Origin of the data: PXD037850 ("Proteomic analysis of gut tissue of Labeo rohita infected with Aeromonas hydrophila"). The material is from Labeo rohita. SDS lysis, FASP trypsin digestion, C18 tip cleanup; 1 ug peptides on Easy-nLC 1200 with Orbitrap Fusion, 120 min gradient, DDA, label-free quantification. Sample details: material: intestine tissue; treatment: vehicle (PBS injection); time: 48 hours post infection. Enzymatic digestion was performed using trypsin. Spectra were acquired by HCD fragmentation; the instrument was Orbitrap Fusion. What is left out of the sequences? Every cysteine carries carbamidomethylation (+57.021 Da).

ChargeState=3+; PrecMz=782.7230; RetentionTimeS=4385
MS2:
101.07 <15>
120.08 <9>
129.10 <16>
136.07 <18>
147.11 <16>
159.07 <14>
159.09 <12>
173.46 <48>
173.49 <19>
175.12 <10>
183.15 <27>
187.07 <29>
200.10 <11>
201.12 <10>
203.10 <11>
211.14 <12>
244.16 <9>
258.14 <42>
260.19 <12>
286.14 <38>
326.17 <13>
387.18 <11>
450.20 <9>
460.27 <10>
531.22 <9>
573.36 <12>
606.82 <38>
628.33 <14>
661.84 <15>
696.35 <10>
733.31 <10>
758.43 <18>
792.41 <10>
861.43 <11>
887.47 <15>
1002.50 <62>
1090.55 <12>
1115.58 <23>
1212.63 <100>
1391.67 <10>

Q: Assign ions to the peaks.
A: Q immonium = 101.07, y1-H2O = 129.10, y1 = 147.11, a2 = 159.07, internal-PL-CO = 183.15, b2 = 187.07, internal-AQ = 200.10, internal-VT = 201.12, internal-TT = 203.10, internal-PL = 211.14, a3 = 258.14, y2 = 260.19, b3 = 286.14, internal-PLD = 326.17, b4 = 387.18, y4 = 460.27, y11(2+) = 606.82, y12-H2O(2+) = 661.84, b7 = 733.31, y7 = 758.43, y9 = 1002.50, y10 = 1115.58, y11 = 1212.63

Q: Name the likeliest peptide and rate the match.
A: GEVTCSVTTAQPLDEANLAELK (very high, 99%)